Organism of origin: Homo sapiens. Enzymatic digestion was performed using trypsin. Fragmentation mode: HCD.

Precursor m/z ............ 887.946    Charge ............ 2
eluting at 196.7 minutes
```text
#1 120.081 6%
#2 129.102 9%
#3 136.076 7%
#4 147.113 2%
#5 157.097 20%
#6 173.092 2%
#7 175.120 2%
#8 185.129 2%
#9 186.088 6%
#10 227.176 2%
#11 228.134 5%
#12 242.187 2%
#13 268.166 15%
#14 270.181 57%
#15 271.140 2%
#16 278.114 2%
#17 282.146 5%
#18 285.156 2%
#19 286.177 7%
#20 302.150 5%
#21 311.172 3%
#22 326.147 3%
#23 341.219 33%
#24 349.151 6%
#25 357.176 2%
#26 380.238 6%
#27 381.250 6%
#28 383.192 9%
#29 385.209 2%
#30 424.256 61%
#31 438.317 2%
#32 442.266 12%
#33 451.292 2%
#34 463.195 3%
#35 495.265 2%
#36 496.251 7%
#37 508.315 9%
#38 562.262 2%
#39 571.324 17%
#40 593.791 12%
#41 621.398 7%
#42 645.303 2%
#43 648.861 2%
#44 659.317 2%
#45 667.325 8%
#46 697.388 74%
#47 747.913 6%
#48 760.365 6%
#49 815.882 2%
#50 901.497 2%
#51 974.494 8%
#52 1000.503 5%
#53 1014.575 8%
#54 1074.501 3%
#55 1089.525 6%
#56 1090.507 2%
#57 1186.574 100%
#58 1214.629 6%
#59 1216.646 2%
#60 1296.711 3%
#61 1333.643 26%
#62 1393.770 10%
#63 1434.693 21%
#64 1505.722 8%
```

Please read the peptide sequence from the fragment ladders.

Since the precursor at m/z 887.946 has charge 2+, its neutral mass is 1773.877 Da.

y ladder, read from the C-terminal end, beginning with water plus a proton (19.018):
y1 175.120: +156.102 = R
y 496.251: +321.131 = a stretch of undetermined residues
y 659.317: +163.066 = Y
y 760.365: +101.048 = T
y 974.494: +214.129 = a gap (could be L/I + T, in either order)
y 1089.525: +115.031 = D
y 1186.574: +97.049 = P
y 1333.643: +147.069 = F
y 1434.693: +101.050 = T
y 1505.722: +71.029 = A
Subtracting the last y ion from MH+: 269.16 = a stretch of undetermined residues

Start at 1.007 (a proton) and follow the b series from the N-terminus:
b 157.097: +156.090 = a gap (could be R, or G + V, in either order)
b 270.181: +113.084 = L/I
b 341.219: +71.038 = A
b 442.266: +101.047 = T

That gives [156.090 Da]LATFPD[214.129 Da]TY[321.131 Da]R; these steps do not settle the rest. I and L are not distinguished.

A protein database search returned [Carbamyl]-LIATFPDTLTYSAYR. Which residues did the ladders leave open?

[Carbamyl]-L accounts for the 156.090 gap (calc. 156.090).
TL accounts for the 214.129 gap (calc. 214.132).
SAY accounts for the 321.131 gap (calc. 321.132).
Total: 1773.894 Da calculated, 1773.877 Da from the precursor.

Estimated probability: 90%
Identified fragments:
120.081  imm(F)
129.102  a1+
136.076  imm(Y)
157.097  b1+
173.092  internal-AT
175.120  y1+
185.129  internal-IA
242.187  a2+
268.166  internal-IAT-H2O
270.181  b2+
286.177  internal-IAT
341.219  b3+
424.256  b4-H2O+
442.266  b4+
496.251  y4+
571.324  b5-H2O+
593.791  y10++
659.317  y5+
667.325  y11++
760.365  y6+
974.494  y8+
1089.525  y9+
1186.574  y10+
1333.643  y11+
1434.693  y12+
1505.722  y13+